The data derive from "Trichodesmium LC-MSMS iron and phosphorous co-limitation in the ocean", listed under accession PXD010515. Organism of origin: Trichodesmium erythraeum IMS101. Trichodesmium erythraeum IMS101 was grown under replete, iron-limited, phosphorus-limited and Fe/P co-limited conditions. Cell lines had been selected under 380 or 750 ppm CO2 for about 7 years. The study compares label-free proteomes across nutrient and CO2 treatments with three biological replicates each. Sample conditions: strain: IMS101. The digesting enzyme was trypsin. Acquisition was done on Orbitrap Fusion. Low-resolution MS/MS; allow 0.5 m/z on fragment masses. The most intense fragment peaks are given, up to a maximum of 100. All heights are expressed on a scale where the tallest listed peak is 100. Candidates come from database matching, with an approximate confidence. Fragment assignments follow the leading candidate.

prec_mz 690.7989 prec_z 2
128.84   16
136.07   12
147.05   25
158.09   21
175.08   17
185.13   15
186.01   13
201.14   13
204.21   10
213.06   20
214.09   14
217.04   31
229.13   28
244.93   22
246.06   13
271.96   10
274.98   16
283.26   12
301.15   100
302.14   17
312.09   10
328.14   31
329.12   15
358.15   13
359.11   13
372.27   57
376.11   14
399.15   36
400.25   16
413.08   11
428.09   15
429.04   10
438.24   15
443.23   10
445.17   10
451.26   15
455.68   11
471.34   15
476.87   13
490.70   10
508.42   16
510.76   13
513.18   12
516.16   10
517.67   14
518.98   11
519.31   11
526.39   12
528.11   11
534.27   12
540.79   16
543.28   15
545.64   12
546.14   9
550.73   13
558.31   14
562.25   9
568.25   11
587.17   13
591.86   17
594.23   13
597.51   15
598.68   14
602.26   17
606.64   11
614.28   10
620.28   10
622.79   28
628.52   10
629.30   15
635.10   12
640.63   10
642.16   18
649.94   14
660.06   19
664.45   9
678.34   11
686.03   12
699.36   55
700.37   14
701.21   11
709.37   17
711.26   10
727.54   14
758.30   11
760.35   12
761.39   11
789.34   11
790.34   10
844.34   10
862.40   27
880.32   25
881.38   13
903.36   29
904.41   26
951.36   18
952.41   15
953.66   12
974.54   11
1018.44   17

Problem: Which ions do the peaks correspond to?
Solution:
- 147.05: y1 +K
- 204.21: y2 +G
- 301.15: y3 +P
- 372.27: y4 +A
- 471.34: y5 +V
- 602.26: y6 +M
- 699.36: y7 +P
- 862.40: y8 +Y
- 359.11: b3 +DEN
- 217.04: a2
- 136.07: imm(Y)
- 700.37: y7 iso1

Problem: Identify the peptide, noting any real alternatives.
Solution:
1) DENC[Carbamidomethyl]YPMVAPGK (near certain)

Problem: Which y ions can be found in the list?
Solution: y1, y2, y3, y4, y5, y6, y7 and y8.

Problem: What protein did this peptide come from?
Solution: Acetolactate synthase (Tery_2843, Q110Q7), residues 557 to 568.